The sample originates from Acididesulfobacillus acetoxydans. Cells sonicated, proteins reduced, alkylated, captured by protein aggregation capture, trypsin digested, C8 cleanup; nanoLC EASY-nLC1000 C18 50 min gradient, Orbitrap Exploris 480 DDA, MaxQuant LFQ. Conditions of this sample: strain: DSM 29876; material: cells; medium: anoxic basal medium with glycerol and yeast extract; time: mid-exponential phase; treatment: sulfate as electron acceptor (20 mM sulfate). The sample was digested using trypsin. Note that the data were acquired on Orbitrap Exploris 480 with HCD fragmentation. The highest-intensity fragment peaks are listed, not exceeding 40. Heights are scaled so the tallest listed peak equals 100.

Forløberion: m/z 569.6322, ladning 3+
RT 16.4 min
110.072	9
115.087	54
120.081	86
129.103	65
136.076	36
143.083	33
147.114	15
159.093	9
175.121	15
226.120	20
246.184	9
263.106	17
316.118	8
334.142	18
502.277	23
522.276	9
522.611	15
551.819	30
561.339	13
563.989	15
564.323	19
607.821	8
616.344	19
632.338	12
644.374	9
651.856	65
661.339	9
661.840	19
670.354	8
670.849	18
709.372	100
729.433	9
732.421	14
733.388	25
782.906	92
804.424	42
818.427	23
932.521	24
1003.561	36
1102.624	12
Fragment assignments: [(115.09, "a2"), (120.08, "Imm-F"), (143.08, "b2"), (175.12, "y1"), (263.11, "internal-FD"), (316.12, "internal-DAE"), (334.14, "internal-AFD"), (502.28, "y9^2+"), (522.28, "y14^3+"), (522.61, "y14^3+ iso1"), (551.82, "y10^2+"), (607.82, "y11-NH3^2+"), (616.34, "y11^2+"), (632.34, "y5"), (651.86, "y12^2+"), (709.37, "y13^2+"), (733.39, "y6"), (782.91, "y14^2+"), (804.42, "y7"), (818.43, "y15^2+"), (932.52, "y8"), (1003.56, "y9"), (1102.62, "y10")]
Proposed peptide: AAFDAEVAKATAEKER
Posterior probability: 99%
Other possibilities: none found
Mods: none | Chemical formula: C73H119N21O26 | Mass error: +6.6 ppm | Backbone bonds with an ion: 12 of 15 | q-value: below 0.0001 | Protein match: Flotillin, C-terminal domain protein (DEACI_0823, A0A8S0WWC2) | Organism: Acididesulfobacillus acetoxydans | Observed mass: 1705.875 Da | Order not shown by the fragments: A12-E15